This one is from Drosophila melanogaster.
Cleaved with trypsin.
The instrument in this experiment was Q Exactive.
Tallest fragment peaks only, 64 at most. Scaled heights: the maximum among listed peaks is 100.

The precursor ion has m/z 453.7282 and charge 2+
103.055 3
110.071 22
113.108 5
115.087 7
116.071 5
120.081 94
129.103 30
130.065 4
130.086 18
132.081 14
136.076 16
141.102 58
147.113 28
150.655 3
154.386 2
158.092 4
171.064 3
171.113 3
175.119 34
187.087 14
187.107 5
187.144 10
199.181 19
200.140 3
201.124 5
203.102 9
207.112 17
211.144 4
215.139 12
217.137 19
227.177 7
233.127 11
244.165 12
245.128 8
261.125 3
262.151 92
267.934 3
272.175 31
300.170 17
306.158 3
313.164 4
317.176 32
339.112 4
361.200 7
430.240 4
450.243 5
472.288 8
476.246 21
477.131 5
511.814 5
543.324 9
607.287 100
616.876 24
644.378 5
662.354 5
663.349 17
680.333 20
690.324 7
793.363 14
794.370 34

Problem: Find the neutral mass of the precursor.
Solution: Result 905.442 Da; calc: (m/z − 1.00728) × 2.

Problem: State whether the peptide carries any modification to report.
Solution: No reportable modification.

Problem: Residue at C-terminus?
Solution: Arginine, i.e. R.

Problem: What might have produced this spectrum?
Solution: IWMVDSR
Conf.: confident, 99%

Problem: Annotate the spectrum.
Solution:
y1 175.119
y2 262.151
y4 476.246
y5 607.287
y6 793.363
b2 300.170
y1-NH3 158.092
y2-NH3 245.128
a2 272.175

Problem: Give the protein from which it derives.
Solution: Malic enzyme (Men, Q9NIW2), residues 534 to 540; number of other genes with the same peptide: 7.

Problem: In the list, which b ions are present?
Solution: b2.